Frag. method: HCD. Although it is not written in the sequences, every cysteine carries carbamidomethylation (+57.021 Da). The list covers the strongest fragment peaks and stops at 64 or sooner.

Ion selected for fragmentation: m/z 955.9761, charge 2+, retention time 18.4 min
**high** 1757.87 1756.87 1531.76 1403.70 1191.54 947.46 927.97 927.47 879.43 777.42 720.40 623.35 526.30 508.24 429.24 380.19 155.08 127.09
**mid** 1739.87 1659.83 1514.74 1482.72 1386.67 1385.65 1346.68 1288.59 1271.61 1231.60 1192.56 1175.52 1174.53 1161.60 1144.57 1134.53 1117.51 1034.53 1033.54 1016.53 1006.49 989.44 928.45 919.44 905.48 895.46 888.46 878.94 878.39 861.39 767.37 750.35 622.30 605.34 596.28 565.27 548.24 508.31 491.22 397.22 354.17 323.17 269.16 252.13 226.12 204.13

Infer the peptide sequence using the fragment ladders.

The 2+ precursor at m/z 955.9761 corresponds to a neutral mass of 1909.938 Da.

Take water plus a proton (19.018) as the start and read the y series from the C-terminus:
y2 204.13: +185.11 = a gap that fits G + K (order open)
y4 429.24: +225.11 = a gap that fits P + Q (order open)
y5 526.30: +97.06 = P
y6 623.35: +97.05 = P
y7 720.40: +97.05 = P
y8 777.42: +57.02 = G
y9 905.48: +128.06 = Q
y10 1033.54: +128.06 = Q
y11 1161.60: +128.06 = Q
y13 1346.68: +185.08 = a gap that fits A + N, or G + Q (order open)
y14 1403.70: +57.02 = G
y15 1531.76: +128.06 = Q
y16 1659.83: +128.07 = Q
y17 1756.87: +97.04 = P
Subtract the last y ion from the whole peptide (MH+): 154.07 = a gap that fits G + P (order open)

b ions in order from the N-terminus, measured from a proton (1.007):
b2 155.08: +154.07 = a gap that fits G + P (order open)
b3 252.13: +97.05 = P
b4 380.19: +128.06 = Q
b5 508.24: +128.05 = Q
b6 565.27: +57.03 = G
b7 622.30: +57.03 = G
b8 750.35: +128.05 = Q
b? 1134.53: +384.18 = an open gap
b? 1191.54: +57.01 = G
b? 1288.59: +97.05 = P
b? 1385.65: +97.06 = P
b? 1482.72: +97.07 = P

That gives {154.07}PQQGGQQQQGPPP{225.11}{185.11}; these steps do not settle the rest.

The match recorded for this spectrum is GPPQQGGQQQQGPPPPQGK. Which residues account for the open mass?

GP accounts for the 154.07 gap (calc. 154.074).
PQ accounts for the 225.11 gap (calc. 225.111).
GK accounts for the 185.11 gap (calc. 185.116).
The whole peptide comes to 1909.939 Da, against 1909.938 measured.

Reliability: firm, 99%
Fragment assignments: y2 (204.13), y4 (429.24), y5 (526.30), y6 (623.35), y7 (720.40), y8 (777.42), y9 (905.48), y10 (1033.54), y11 (1161.60), y13 (1346.68), y14 (1403.70), y15 (1531.76), y16 (1659.83), y17 (1756.87), y17(2+) (878.94), y18(2+) (927.47), b2 (155.08), b3 (252.13), b4 (380.19), b5 (508.24), b6 (565.27), b7 (622.30), b8 (750.35), b11 (1134.53), b12 (1191.54), b13 (1288.59), b14 (1385.65), b15 (1482.72), y9-17 (888.46), y11-17 (1144.57), y14-17 (1386.67), y15-17 (1514.74), b5-17 (491.22), b6-17 (548.24), b9-17 (861.39), b10-17 (989.44), b11-17 (1117.51), b12-17 (1174.53), a2 (127.09), prec-17(2+) (947.46), internal PQ (226.12), internal PPQ (323.17), internal PQQ (354.17), internal PQQGGQ (596.28), y17(2+)+i (879.43), y18(2+)+i (927.97), y17+i (1757.87)